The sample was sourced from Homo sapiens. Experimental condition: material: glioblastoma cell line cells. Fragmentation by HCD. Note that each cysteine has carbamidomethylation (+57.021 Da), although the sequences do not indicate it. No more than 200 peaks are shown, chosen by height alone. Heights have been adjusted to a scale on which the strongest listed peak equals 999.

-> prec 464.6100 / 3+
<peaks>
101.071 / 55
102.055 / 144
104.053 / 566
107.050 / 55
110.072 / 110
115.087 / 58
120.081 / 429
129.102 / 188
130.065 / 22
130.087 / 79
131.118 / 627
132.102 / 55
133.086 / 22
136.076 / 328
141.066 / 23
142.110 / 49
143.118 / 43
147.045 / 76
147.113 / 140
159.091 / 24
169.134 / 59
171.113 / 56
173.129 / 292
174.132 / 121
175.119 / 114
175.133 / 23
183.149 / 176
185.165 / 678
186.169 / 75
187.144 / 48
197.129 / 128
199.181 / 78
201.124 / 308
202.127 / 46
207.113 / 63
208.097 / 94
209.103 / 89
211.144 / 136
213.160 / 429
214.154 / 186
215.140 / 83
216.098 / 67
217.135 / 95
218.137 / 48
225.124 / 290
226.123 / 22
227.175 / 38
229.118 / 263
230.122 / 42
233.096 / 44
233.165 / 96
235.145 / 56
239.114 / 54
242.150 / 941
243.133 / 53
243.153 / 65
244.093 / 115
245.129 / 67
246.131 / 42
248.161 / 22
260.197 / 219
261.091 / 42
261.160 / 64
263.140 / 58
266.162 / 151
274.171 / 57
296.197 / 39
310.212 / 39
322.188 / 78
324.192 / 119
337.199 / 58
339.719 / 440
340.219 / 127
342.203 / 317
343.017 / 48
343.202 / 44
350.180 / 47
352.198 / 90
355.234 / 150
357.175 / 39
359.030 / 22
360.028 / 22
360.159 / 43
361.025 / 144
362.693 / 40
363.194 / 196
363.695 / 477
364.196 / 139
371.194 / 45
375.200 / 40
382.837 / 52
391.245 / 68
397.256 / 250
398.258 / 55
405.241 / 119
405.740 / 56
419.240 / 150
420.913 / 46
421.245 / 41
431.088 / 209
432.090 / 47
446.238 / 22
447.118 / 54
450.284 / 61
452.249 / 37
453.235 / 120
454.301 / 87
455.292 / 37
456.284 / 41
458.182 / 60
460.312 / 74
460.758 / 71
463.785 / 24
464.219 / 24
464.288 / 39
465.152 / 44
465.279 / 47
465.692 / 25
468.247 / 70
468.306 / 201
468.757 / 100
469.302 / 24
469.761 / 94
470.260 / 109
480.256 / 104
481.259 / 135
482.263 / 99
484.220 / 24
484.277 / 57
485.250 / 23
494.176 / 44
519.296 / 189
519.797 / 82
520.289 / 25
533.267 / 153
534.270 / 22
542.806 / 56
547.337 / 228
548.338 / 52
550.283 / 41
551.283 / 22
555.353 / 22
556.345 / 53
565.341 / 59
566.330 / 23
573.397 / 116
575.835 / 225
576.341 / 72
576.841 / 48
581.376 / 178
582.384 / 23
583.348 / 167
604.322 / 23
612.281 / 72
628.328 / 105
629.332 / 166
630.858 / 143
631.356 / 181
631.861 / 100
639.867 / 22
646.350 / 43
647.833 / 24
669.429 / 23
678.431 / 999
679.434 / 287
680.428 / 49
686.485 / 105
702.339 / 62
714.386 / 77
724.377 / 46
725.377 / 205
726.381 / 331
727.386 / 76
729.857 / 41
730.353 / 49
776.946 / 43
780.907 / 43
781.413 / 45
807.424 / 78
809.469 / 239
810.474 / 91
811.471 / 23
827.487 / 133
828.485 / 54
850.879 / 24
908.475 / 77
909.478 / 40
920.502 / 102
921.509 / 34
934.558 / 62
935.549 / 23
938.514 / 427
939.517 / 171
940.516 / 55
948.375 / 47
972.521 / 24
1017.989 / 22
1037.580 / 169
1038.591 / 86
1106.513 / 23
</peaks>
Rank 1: LQIVEMPLAHKL
Estimated confidence: confident
Also possible: n/a
Modifications: none
Elemental formula: C64H110N16O16S
Monoisotopic mass: 1390.8006 Da
Share of listed intensity explained: 42%
Bond coverage: 10 of 11
Organism: Homo sapiens
Order not fixed by the main ion series: L8-A9
Peaks accounted for:
101.071 → imm(Q)
102.055 → imm(E)
104.053 → imm(M)
110.072 → imm(H)
132.102 → y1
214.154 → a2
225.124 → b2-NH3
242.150 → b2
243.153 → b2 M+1
260.197 → y2
322.188 → int(LAH)
324.192 → int(IVE-H2O)
337.199 → int(AHK)
339.719 → y6^2
340.219 → y6^2 M+1
342.203 → int(IVE)
355.234 → b3
360.159 → int(VEM)
397.256 → y3
398.258 → y3 M+1
405.241 → y7^2
405.740 → y7^2 M+1
419.240 → int(PLAH)
450.284 → y4-H2O
454.301 → b4
460.758 → y8-H2O^2
470.260 → int(QIVE)
519.296 → y9^2
519.797 → y9^2 M+1
547.337 → int(PLAHK)
548.338 → int(PLAHK) M+1
555.353 → a5
565.341 → b5-H2O
575.835 → y10^2
576.341 → y10^2 M+1
576.841 → y10^2 M+2
581.376 → y5
582.384 → y5 M+1
583.348 → b5
630.858 → b11^2
631.356 → y11-NH3^2
631.861 → y11-NH3^2 M+1
639.867 → y11^2
678.431 → y6
679.434 → y6 M+1
714.386 → b6
809.469 → y7
810.474 → y7 M+1
811.471 → y7 M+2
920.502 → y8-H2O
921.509 → y8-H2O M+1
938.514 → y8
939.517 → y8 M+1
940.516 → y8 M+2
1037.580 → y9
1038.591 → y9 M+1